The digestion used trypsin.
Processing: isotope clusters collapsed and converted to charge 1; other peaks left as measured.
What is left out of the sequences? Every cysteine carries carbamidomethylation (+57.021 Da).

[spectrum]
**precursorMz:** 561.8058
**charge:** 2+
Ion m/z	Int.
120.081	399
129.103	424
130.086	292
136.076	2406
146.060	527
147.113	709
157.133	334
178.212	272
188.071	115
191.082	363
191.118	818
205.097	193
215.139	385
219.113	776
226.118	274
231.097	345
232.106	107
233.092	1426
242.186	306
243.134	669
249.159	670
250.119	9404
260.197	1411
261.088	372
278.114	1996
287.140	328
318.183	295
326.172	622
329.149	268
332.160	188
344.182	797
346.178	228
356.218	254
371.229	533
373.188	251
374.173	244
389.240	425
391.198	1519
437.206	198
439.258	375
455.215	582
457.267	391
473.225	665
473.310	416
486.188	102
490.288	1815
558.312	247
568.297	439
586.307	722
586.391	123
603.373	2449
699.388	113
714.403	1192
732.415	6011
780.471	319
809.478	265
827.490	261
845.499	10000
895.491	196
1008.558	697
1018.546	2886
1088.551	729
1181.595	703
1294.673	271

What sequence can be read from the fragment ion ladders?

Precursor record: m/z 561.8058 | charge 2+ | neutral mass 1121.597 Da.

y ions in order from the C-terminus, measured from water plus a proton (19.018):
y1 147.113: +128.095 = K
y2 260.197: +113.084 = L/I
y3 389.240: +129.043 = E
y4 490.288: +101.048 = T
y5 603.373: +113.085 = L/I
y6 732.415: +129.042 = E
y7 845.499: +113.084 = L/I
y8 1008.558: +163.059 = Y
From the final y ion to the whole peptide (MH+): 114.05 = N

b ions, from the N-terminus, starting at a proton (1.007):
b2 278.114: +277.107 = possibly N + Y
b3 391.198: +113.084 = L/I

Record: peptide NYLELTELK, matched; mass 1121.597 Da, calculated. Telling L from I takes more than these masses.

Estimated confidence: almost certain, 99%
Peak assignments:
- 147.11: y1
- 260.20: y2
- 389.24: y3
- 490.29: y4
- 603.37: y5
- 732.42: y6
- 845.50: y7
- 1008.56: y8
- 278.11: b2
- 391.20: b3
- 129.10: y1-H2O
- 130.09: y1-NH3
- 242.19: y2-H2O
- 371.23: y3-H2O
- 714.40: y6-H2O
- 827.49: y7-H2O
- 261.09: b2-NH3
- 373.19: b3-H2O
- 374.17: b3-NH3
- 250.12: a2
- 215.14: int. LT
- 231.10: int. TE
- 243.13: int. LE
- 326.17: int. ELT-H2O
- 344.18: int. ELT
- 356.22: int. LEL
- 457.27: int. LELT
- 473.23: int. ELTE
- 136.08: immonium Y